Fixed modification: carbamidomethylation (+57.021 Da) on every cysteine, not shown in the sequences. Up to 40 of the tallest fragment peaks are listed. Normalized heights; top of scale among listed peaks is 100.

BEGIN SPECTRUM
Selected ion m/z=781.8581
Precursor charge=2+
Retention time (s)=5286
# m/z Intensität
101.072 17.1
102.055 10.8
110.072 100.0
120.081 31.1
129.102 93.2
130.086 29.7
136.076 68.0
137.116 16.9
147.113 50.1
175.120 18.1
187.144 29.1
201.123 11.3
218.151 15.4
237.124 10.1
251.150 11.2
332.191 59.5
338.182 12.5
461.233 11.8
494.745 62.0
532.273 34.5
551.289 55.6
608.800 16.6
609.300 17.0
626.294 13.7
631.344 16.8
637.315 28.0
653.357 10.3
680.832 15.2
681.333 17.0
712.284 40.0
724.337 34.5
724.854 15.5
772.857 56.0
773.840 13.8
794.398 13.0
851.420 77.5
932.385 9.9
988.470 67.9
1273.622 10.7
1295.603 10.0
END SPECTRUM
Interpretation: DSSGN[Deamidated]LHGYVAEGGAK, near certain, 99%
Mods: deamidation on N5
Elemental formula: C65H99N19O26
Precursor error: +0.5 ppm
Explained intensity: 84%
Protein match: Aldehyde dehydrogenase family 16 member A1 (ALDH16A1, Q8IZ83)
Protein's organism: Homo sapiens
Precursor neutral mass: 1561.702 Da
Stretches of unproven order: none
Marked peaks: 147.113 (y1); 218.151 (y2); 332.191 (y4); 461.233 (y5); 532.273 (y6); 631.344 (y7); 794.398 (y8); 851.420 (y9); 988.470 (y10); 494.745 (y10^2); 551.289 (y11^2); 608.800 (y12^2); 1273.622 (y13); 637.315 (y13^2); 680.832 (y14^2); 724.337 (y15^2); 712.284 (b7); 932.385 (b9); 129.102 (y1-H2O); 130.086 (y1-NH3); 201.123 (y2-NH3); 772.857 (precursor-H2O^2); 251.150 (int LH); 102.055 (imm. E); 110.072 (imm. H); 136.076 (imm. Y); 609.300 (y12^2+i); 681.333 (y14^2+i)

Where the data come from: Species of origin: Homo sapiens. Sample details: material: formalin-fixed paraffin-embedded tumor tissue; clinical group: diffuse large B-cell lymphoma; mixed: patient tumor and super-SILAC cell line standard; extract: tryptic peptides, strong anion exchange fractionation. The peptides come from proteins digested with trypsin. Which fragmentation method? HCD.